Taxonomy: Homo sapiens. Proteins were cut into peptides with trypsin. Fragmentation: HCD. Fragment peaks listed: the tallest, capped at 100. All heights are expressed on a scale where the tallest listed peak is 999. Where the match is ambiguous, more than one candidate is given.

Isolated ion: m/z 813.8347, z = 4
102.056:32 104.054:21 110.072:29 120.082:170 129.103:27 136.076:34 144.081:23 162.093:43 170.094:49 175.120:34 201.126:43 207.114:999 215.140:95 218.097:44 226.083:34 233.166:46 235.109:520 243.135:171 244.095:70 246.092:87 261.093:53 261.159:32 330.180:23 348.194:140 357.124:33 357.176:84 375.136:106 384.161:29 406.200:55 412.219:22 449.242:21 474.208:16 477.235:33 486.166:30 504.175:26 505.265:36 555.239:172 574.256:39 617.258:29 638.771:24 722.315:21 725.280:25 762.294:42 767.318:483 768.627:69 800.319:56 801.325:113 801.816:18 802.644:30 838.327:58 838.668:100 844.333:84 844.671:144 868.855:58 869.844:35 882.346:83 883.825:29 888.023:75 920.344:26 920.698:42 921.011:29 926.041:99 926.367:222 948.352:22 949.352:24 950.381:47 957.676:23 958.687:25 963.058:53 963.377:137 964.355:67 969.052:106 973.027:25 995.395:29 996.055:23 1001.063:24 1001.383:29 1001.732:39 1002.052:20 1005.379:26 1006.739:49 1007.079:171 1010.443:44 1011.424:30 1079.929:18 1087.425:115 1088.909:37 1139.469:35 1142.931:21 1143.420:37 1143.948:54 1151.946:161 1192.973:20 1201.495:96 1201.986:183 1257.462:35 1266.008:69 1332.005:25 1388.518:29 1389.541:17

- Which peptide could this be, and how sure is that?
  SFLENMEVEC(cam)NYHC(cam)YHEKDPDGC(cam)YR
Match probability: 0.99
Also possible: none

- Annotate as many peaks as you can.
  207.114 → a(2)
235.109 → b(2)
767.318 → y(6)
555.239 → y(4)
243.135 → internal LE
120.082 → imm F
1151.946 → y(17)++
844.671 → y(19)+++ 13C
348.194 → b(3)
1087.425 → y(16)++
801.325 → y(18)+++
375.136 → internal ENM
969.052 → y(22)+++
926.041 → y(21)+++
1201.495 → y(18)++
215.140 → internal LE-CO
246.092 → internal NM
357.176 → internal LEN
844.333 → y(19)+++
882.346 → y(7)
888.023 → y(20)+++
244.095 → internal EN
1266.008 → y(19)++
868.855 → y(13)++
800.319 → y(12)++
261.093 → internal ME
1006.739 → y(23)+++
950.381 → y(14)++
233.166 → internal FL-CO
1010.443 → y(8)
218.097 → internal NM-CO
574.256 → b(5)-NH3
1143.420 → y(17)-NH3++
1139.469 → y(9)
1257.462 → y(19)-NH3++
136.076 → imm Y
226.083 → internal EN-H2O
175.120 → y(1)
357.124 → internal ENM-H2O
477.235 → b(4)
102.056 → imm E
261.159 → internal FL
1388.518 → y(21)++
384.161 → y(6)++
110.072 → imm H
504.175 → internal ENME
725.280 → y(16)+++
638.771 → y(10)++
330.180 → b(3)-H2O
449.242 → a(4)
722.315 → b(6)
104.054 → imm M
1142.931 → y(17)-H2O++
1192.973 → y(18)-NH3++
474.208 → internal NMEV

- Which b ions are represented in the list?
  b2, b3, b4 and b6.

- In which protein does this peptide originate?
  Cytochrome c oxidase assembly factor 7 (COA7, Q96BR5), residues 15 to 39.

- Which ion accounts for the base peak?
  What appears at m/z 207.114 is a(2), namely the first 2 residues (SF), charge 1+, minus CO.